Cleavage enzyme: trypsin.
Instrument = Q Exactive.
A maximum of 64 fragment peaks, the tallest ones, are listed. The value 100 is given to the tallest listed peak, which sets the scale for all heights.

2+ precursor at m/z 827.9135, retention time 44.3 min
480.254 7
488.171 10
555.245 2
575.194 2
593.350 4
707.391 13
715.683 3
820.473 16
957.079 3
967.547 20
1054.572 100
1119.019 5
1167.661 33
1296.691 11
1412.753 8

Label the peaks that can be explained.
480.254: y4; 593.350: y5; 707.391: y6; 820.473: y7; 967.547: y8; 1054.572: y9; 1167.661: y10; 1296.691: y11; 488.171: b5

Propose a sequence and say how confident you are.
DGADEISFLNITGFR
Estimated confidence: 99%